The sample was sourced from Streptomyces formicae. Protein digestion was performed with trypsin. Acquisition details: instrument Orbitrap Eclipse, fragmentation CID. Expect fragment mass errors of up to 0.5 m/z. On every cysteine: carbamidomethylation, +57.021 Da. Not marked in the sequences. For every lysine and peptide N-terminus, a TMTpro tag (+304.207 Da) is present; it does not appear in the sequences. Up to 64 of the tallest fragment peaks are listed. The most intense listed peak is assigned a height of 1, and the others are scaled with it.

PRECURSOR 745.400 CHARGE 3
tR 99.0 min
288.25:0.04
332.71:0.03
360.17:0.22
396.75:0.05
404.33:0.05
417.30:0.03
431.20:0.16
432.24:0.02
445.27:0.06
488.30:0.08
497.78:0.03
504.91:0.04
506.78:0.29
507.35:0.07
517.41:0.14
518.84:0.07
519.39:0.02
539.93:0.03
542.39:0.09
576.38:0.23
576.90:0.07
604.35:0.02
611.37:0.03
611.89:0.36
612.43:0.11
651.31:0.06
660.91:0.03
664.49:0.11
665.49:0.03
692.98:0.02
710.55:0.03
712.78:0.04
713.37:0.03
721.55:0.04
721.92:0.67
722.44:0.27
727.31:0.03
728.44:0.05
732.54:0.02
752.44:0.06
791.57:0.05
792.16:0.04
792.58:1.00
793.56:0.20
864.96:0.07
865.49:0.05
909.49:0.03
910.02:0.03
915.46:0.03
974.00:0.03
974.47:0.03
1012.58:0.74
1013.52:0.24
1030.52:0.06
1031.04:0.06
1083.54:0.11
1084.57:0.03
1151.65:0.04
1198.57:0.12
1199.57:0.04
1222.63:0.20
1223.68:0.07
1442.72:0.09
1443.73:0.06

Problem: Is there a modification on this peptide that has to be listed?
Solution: Modifications to report: none.

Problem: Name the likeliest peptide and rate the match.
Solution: {"VLFQPFDAPYTYAEIR": "confident, 99%"}

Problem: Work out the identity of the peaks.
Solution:
792.58  b11 2+ or b4
1012.58  y8
721.92  y12 2+
611.89  b8 2+
506.78  y8 2+
1013.52  y8 M+1
576.38  b7 2+
1222.63  b8
517.41  b2
1198.57  y10
1083.54  y9
664.49  b3
1442.72  y12
542.39  y9 2+
488.30  y4
1223.68  b8 M+1
864.96  b12-H2O 2+
1030.52  b15 2+
1443.73  y12 M+1
752.44  y6
404.33  b1
1199.57  y10 M+1
1151.65  b7
288.25  y2
915.46  y7
1084.57  y9 M+1
909.49  b13 2+
974.00  b14 2+
417.30  y3
665.49  b3 M+1

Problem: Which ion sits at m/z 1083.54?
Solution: The peak at m/z 1083.54 is y9: the last 9 residues (APYTYAEIR), charge 1+.